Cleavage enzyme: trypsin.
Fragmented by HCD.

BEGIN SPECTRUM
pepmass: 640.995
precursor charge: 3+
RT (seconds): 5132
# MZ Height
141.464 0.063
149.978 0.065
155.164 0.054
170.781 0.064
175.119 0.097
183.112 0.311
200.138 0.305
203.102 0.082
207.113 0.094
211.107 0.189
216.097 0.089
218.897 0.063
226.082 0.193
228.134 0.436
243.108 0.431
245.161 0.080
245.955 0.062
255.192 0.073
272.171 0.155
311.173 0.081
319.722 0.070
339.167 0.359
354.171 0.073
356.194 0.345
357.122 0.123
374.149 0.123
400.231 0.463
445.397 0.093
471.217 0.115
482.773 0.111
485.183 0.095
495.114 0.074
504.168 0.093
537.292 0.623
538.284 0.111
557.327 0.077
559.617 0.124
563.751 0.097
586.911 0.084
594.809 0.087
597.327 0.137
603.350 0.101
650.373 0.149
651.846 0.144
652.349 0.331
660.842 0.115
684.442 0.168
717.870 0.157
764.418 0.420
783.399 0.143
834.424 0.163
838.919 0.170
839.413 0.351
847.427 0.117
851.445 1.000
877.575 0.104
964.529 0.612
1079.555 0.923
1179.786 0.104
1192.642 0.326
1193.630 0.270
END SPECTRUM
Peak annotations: 200.138 (a2), 211.107 (b2-NH3), 228.134 (b2), 243.108 (internal-NQ), 272.171 (y2), 339.167 (b3-NH3), 356.194 (b3), 374.149 (internal-NQM), 400.231 (y3), 471.217 (internal-NQLD), 482.773 (y8²⁺), 537.292 (y4), 650.373 (y5), 651.846 (y11-H2O²⁺), 652.349 (y11-NH3²⁺), 660.842 (y11²⁺), 717.870 (y12²⁺), 764.418 (y6), 783.399 (y13²⁺), 834.424 (y7-NH3), 838.919 (y14-NH3²⁺), 847.427 (y14²⁺), 851.445 (y7), 964.529 (y8), 1079.555 (y9), 1192.642 (y10)
Candidate sequences:
1. LNQMNQLDLSNLHQRP (prob. 99%)
Modified residues: none
Measured neutral mass: 1919.963 Da
Order not fixed by the main ion series: L1-N2, R15-P16